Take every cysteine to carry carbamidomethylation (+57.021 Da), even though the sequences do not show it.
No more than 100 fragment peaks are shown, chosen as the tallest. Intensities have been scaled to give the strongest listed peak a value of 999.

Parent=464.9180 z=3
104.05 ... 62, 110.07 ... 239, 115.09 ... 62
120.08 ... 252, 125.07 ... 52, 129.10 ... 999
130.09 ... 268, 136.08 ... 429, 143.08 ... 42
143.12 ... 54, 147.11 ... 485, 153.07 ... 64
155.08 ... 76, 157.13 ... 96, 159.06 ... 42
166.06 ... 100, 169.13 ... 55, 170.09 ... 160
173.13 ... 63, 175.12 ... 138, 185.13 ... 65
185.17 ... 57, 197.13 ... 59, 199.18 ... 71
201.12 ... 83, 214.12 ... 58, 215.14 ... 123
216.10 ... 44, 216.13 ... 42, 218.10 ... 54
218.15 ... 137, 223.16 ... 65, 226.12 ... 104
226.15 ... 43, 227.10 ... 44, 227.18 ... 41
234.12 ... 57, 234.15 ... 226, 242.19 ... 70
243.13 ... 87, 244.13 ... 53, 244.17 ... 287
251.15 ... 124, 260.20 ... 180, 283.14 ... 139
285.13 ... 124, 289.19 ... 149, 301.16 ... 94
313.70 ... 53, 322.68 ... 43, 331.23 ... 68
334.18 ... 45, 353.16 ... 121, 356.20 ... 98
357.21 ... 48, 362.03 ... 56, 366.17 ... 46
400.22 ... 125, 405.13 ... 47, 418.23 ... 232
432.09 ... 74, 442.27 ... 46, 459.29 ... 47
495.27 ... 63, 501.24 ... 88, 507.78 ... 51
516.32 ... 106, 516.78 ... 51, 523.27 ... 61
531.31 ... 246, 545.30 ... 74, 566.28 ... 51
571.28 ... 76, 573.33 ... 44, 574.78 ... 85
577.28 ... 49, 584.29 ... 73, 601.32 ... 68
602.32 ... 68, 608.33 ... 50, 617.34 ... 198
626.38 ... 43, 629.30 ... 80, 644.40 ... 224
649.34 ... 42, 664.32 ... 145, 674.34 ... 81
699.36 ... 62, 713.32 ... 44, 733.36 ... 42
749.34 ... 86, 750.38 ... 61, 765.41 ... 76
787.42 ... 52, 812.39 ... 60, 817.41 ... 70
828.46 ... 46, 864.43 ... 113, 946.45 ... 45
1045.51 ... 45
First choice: LKDGSTM(ox)LIEAAK
Probability correct: 99%
Modified residues: oxidation on M7 | Chemical formula: C59H105N15O21S | Mass error: -0.6 ppm | Order not fixed by the main ion series: L1-K2, G4-T6
Interpreted peaks: 129.10 (y1-H2O), 147.11 (y1), 130.09 (y1-NH3), 531.31 (y5), 418.23 (y4), 644.40 (y6), 289.19 (y3), 218.15 (y2), 400.22 (y4-H2O), 749.34 (b7), 201.12 (y2-NH3), 584.29 (b6-H2O), 242.19 (b2), 602.32 (b6), 104.05 (imm. M), 313.70 (y6-H2O++), 357.21 (b3), 366.17 (b7-H2O++), 626.38 (y6-H2O)

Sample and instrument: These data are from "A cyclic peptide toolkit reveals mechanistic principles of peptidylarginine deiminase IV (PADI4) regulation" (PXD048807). Taxonomy: Mus musculus. Sample details: strain: E14 mouse embryonic stem cells; material: cell lysate; genotype: stable expression of human PADI4; extract: cyclic peptide pull-down. Proteolytic enzyme: trypsin. The measurements used Q Exactive as the mass spectrometer and HCD for fragmentation.